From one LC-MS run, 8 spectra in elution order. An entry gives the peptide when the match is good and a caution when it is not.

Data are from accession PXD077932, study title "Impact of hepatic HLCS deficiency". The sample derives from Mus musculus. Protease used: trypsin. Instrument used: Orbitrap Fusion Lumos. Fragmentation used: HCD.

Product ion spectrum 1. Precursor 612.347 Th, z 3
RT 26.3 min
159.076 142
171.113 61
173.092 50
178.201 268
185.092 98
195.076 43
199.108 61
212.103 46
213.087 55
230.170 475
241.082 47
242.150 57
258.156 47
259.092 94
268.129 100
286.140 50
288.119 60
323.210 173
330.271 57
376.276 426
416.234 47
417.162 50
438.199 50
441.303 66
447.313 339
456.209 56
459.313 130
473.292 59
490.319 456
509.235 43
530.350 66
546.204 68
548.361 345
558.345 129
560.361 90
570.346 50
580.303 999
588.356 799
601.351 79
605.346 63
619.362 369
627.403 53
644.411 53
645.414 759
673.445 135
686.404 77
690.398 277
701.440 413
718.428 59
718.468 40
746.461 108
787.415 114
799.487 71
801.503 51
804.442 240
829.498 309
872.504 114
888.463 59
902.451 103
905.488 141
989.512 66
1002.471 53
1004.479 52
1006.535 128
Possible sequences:
1) K(tmt)TELQTTNAENK(tmt), moderate, 70%
2) (tmt)-KTELQTTNAENK(tmt), very weak, 30%
Observed mass: 1834.019 Da
Peak assignments (top candidate):
230.170 tag ion
242.150 LQ internal
330.271 a1
376.276 y1
441.303 b2-H2O
459.313 b2
473.292 y2-NH3
490.319 y2
560.361 a3
570.346 b3-H2O
588.356 b3
601.351 y3-H2O
619.362 y3
673.445 a4
690.398 y4
701.440 b4
787.415 y5-NH3
801.503 a5
804.442 y5
829.498 b5
888.463 y6-NH3
905.488 y6
989.512 y7-NH3
1006.535 y7

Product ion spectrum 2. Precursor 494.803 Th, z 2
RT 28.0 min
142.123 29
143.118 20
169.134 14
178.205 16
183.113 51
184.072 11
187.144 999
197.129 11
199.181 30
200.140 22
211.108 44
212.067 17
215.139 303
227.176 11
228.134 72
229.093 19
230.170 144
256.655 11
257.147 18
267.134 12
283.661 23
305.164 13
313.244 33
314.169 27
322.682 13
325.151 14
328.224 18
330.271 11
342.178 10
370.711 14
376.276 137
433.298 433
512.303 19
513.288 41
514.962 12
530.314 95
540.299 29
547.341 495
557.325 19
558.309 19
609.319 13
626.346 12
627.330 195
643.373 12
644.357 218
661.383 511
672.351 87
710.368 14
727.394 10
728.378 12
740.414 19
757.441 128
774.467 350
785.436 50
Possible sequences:
1) TILNNGK(tmt), very strong, 98%
Elemental formula: C40[13C]4H78N11[15N]O13
Monoisotopic mass: 987.5916 Da
Backbone bonds with an ion: 5 of 6
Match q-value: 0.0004
Observed mass: 987.591 Da
Peak assignments:
187.144 a2
197.129 b2-H2O
199.181 IL-CO internal
200.140 LN-CO internal
215.139 b2
227.176 IL internal
228.134 LN internal
229.093 NN internal
230.170 tag ion
322.682 y4-NH3 2+
328.224 b3
342.178 LNN internal
376.276 y1
433.298 y2
530.314 y3-NH3
547.341 y3
643.373 y4-H2O
644.357 y4-NH3
661.383 y4
757.441 y5-NH3
774.467 y5

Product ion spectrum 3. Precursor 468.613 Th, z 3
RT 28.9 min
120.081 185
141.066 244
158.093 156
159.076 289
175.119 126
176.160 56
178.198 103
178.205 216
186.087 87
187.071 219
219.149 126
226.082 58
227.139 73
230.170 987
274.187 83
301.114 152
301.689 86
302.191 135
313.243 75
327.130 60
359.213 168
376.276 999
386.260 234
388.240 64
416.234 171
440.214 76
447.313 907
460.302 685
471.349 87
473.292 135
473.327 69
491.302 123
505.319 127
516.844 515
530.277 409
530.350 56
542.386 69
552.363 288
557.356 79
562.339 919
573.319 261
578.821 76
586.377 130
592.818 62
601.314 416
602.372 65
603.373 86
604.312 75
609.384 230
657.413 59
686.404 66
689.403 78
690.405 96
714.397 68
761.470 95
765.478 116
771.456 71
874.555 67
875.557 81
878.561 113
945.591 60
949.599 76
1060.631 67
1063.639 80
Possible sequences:
1) GENALK(tmt)DAK(tmt), very strong, 99%
Elemental formula: C55[13C]8H108N14[15N]2O19
Monoisotopic mass: 1402.8186 Da
Backbone bonds with an ion: 7 of 8
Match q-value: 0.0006
Observed mass: 1402.817 Da
Peak assignments:
158.093 NA-CO internal
159.076 a2
186.087 NA internal
187.071 b2
230.170 tag ion
301.114 b3
376.276 y1
447.313 y2
460.302 y4 2+
471.349 LK(tmt) internal
473.292 K(tmt)D internal
516.844 y5 2+
542.386 ALK(tmt) internal
552.363 y6 2+
562.339 y3
586.377 LK(tmt)D internal
609.384 y7 2+
657.413 ALK(tmt)D internal

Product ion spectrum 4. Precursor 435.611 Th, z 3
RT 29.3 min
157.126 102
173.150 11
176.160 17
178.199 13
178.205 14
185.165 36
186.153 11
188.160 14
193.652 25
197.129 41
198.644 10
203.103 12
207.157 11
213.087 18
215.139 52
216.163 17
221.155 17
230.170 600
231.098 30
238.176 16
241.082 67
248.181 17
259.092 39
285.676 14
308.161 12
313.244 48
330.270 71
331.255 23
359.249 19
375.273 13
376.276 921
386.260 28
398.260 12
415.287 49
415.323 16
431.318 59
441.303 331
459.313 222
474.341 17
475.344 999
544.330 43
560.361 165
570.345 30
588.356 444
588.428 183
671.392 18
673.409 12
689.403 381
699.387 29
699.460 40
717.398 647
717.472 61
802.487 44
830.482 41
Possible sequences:
1) K(tmt)TEEIVK(tmt), moderate, 80%
Observed mass: 1303.811 Da
Peak assignments:
203.103 TE-CO internal
213.087 TE-H2O internal
221.155 b2-H2O 2+
230.170 tag ion
231.098 TE internal
238.176 y2 2+
241.082 EE-H2O internal
259.092 EE internal
285.676 b3-H2O 2+
330.270 a1
359.249 y1-NH3
376.276 y1
431.318 a2
441.303 b2-H2O
459.313 b2
475.344 y2
560.361 a3
570.345 b3-H2O
588.356 b3
588.428 y3
689.403 a4
699.387 b4-H2O
699.460 y4-H2O
717.398 b4
717.472 y4
802.487 a5
830.482 b5

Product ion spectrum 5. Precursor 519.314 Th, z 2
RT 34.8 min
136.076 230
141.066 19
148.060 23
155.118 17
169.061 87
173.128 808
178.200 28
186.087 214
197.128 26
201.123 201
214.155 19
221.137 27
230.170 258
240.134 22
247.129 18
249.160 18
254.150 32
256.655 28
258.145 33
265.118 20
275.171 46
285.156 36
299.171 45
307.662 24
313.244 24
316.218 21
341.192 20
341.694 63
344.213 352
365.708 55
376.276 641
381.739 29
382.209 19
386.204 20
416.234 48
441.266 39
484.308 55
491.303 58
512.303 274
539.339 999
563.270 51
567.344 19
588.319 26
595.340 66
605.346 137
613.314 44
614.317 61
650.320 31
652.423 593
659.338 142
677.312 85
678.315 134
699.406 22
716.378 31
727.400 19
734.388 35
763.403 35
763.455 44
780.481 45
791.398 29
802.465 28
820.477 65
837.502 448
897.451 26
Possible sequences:
1) TVGQLYK(tmt), strong, 95%
Elemental formula: C45[13C]4H81N10[15N]O13
Monoisotopic mass: 1036.6120 Da
Backbone bonds with an ion: 5 of 6
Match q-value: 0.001
Observed mass: 1036.613 Da
Peak assignments:
136.076 imm(Y)
173.128 a2
186.087 GQ internal
201.123 b2
230.170 tag ion
240.134 b3-H2O
258.145 b3
285.156 VGQ internal
299.171 GQL internal
376.276 y1
386.204 b4
539.339 y2
652.423 y3
763.455 y4-NH3
780.481 y4
820.477 y5-NH3
837.502 y5

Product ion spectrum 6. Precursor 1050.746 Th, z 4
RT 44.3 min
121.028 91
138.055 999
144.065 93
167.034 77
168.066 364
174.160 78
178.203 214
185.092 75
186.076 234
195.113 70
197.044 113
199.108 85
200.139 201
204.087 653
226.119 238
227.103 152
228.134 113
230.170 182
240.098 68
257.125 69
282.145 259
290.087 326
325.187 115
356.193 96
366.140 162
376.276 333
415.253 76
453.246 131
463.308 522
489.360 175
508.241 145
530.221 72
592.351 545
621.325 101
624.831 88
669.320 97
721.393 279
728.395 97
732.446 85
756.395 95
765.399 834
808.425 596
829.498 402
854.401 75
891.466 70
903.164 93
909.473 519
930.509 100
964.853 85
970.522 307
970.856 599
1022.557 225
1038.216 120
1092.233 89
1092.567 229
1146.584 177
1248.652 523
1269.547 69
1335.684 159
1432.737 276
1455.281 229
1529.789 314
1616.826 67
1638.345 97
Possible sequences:
1) NIQQDNSEAGTQPQVQTDGQQTSQSPPSPELTSEESK(tmt), strong, 90%
Elemental formula: C168[13C]4H276N49[15N]O72
Monoisotopic mass: 4198.9577 Da
Backbone bonds with an ion: 14 of 36
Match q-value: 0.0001
Observed mass: 4198.955 Da
Peak assignments:
185.092 SP internal
195.113 PP internal
199.108 PE-CO internal
200.139 a2
226.119 QP internal
227.103 PE internal
228.134 b2
230.170 tag ion
257.125 QQ internal
282.145 SPP internal
325.187 PQV internal
356.193 b3
376.276 y1
453.246 QPQV internal
463.308 y2
508.241 PPSPE internal
592.351 y3
621.325 PPSPEL internal
624.831 y9 2+
669.320 PQVQTD internal
721.393 y4
756.395 y12-H2O 2+
765.399 y12 2+
808.425 y5
891.466 y6-H2O
909.473 y6
1022.557 y7
1248.652 y9
1335.684 y10
1432.737 y11
1529.789 y12
1616.826 y13

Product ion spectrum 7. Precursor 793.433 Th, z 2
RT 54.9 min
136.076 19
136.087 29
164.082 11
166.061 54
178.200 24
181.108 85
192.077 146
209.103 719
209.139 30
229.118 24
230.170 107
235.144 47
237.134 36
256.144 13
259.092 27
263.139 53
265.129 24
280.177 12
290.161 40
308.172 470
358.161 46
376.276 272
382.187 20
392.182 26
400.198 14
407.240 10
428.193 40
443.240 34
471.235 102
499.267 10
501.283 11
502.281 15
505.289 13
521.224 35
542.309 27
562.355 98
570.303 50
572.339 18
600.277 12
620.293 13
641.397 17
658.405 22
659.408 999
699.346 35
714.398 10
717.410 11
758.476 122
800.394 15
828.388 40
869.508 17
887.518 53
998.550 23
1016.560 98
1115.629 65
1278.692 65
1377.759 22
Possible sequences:
1) AHVYVEEVPWK(tmt), very strong, 99%
Elemental formula: C73[13C]4H113N16[15N]O19
Monoisotopic mass: 1584.8503 Da
Backbone bonds with an ion: 9 of 10
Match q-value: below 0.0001
Observed mass: 1584.851 Da
Peak assignments:
136.076 imm(Y)
181.108 a2
209.103 b2
209.139 HV-CO internal
229.118 VE internal
230.170 tag ion
235.144 VY-CO internal
237.134 HV internal
259.092 EE internal
263.139 VY internal
280.177 a3
290.161 b3-H2O
308.172 b3
358.161 VEE internal
376.276 y1
392.182 YVE internal
400.198 HVY internal
443.240 a4
471.235 b4
499.267 HVYV internal
521.224 YVEE internal
542.309 a5
562.355 y2
570.303 b5
641.397 y3-H2O
659.408 y3
699.346 b6
758.476 y4
800.394 a7
828.388 b7
869.508 y5-H2O
887.518 y5
998.550 y6-H2O
1016.560 y6
1115.629 y7
1278.692 y8
1377.759 y9

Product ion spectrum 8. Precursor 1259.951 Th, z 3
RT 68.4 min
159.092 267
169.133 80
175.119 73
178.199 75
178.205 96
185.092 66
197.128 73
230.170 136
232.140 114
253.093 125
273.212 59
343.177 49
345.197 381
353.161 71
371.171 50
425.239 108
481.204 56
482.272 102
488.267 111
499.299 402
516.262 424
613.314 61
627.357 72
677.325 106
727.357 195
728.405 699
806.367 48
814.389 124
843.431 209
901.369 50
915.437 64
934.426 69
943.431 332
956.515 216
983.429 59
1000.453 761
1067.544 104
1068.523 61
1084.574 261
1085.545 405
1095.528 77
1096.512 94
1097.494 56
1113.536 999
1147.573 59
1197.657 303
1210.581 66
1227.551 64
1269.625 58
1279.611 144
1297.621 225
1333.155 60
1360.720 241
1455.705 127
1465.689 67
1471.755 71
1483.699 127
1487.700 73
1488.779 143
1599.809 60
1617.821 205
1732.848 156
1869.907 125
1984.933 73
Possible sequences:
1) (tmt)-N(deam)GNPNSEGLPSWPVLDHDEQYLQLDTQPAVGR isolated at M+1, strong, 90%
Elemental formula: C162[13C]4H251N44[15N]O56
Monoisotopic mass: 3775.8281 Da
Backbone bonds with an ion: 26 of 31
Observed mass: 3776.831 Da (M+1 peak)
Peak assignments:
159.092 imm(W)
169.133 PV-CO internal
175.119 y1
185.092 PS internal
197.128 PV internal
230.170 tag ion
232.140 y2
253.093 DH internal
345.197 b1
353.161 PSW-H2O internal
371.171 PSW internal
425.239 PVLD internal
481.204 LDHD internal
482.272 y5-NH3
488.267 a3
499.299 y5
516.262 b3
613.314 b4
627.357 y6
677.325 PVLDHD internal
727.357 b5
728.405 y7
814.389 b6
843.431 y8
915.437 a7
943.431 b7
956.515 y9
983.429 b8-NH3
1000.453 b8
1067.544 y10-NH3
1084.574 y10
1085.545 a9
1095.528 b9-H2O
1096.512 b9-NH3
1113.536 b9
1147.573 y20 2+
1197.657 y11
1210.581 b10
1269.625 a11
1279.611 b11-H2O
1297.621 b11
1360.720 y12
1455.705 a12
1465.689 b12-H2O
1471.755 y13-NH3
1483.699 b12
1488.779 y13
1599.809 y14-H2O
1617.821 y14
1732.848 y15
1869.907 y16
1984.933 y17